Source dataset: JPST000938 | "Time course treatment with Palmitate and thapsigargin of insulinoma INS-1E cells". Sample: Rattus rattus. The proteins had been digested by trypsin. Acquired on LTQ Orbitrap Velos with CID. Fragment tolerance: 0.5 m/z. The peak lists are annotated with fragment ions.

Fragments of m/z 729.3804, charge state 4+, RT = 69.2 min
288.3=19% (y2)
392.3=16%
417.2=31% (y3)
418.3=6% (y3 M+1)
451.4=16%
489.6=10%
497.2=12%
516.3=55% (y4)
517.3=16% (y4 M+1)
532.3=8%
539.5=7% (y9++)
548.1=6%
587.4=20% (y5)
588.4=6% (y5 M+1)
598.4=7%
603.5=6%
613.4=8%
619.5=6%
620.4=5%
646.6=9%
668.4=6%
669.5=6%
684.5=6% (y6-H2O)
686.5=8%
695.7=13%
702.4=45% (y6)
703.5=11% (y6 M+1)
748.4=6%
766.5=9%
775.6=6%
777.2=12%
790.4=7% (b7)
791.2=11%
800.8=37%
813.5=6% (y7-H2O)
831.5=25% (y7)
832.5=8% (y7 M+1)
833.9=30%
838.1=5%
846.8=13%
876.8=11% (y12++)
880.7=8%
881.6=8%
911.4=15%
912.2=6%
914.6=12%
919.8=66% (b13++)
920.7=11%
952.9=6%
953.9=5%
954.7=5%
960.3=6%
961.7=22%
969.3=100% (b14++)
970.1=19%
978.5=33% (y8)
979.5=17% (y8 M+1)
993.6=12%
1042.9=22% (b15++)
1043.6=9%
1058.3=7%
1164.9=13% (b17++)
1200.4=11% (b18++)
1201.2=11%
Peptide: NLSFNITEDELK[+304.2054]EVFEDAVEIR (confidence 99%)
Monoisotopic mass: 2913.4914 Da
Mass error: +0.4 ppm
Cleavages seen: 10 of 21
Neutral mass: 2913.492 Da
Order not fixed by the main ion series: N1-T7, E8-E10, L11-E13, I21-R22